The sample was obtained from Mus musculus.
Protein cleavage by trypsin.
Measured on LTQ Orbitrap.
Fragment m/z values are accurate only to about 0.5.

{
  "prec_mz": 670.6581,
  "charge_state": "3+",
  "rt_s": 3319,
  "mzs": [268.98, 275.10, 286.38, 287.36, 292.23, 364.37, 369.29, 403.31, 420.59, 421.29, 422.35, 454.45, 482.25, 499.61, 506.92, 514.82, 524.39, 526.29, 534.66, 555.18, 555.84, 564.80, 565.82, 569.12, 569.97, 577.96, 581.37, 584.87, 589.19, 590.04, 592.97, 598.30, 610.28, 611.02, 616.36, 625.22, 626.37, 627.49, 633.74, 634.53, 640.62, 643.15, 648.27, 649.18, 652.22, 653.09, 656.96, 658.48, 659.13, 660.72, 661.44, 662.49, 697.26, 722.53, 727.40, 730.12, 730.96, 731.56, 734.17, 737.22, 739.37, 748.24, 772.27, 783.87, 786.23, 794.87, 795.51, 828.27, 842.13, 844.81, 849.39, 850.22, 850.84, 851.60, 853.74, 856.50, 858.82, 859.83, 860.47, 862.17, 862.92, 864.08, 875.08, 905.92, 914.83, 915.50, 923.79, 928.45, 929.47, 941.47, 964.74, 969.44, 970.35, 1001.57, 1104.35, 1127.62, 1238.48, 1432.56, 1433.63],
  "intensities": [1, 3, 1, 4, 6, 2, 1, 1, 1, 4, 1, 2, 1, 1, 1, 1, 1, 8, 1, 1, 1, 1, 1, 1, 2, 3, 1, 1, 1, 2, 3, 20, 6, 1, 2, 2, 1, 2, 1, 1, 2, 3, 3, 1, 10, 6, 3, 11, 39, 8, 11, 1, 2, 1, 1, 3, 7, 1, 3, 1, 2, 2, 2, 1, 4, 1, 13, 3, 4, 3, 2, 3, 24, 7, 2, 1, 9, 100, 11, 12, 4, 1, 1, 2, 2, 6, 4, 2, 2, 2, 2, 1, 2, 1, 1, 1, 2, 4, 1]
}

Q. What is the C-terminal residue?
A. Residue: lysine (K).

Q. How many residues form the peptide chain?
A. 15 residues long.

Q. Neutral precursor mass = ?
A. 2008.952 Da, obtained as 3 × (m/z − 1.00728).

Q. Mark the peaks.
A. y13²⁺ at 859.83, y13-H2O²⁺ at 850.84, y12²⁺ at 795.51, b13²⁺ at 862.17, y11²⁺ at 730.96, b2 at 292.23, y2 at 287.36, b3 at 421.29, b2-NH3 at 275.10, y9²⁺ at 592.97, b11²⁺ at 748.24, b14²⁺ at 929.47, b5 at 697.26, b3 iso1 at 422.35

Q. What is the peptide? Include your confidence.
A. YQEEFEHFQQELDK(+6)K(+6)
Confidence: 99%
Other possibilities: none

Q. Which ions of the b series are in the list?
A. b2, b3, b5, b11, b13 and b14.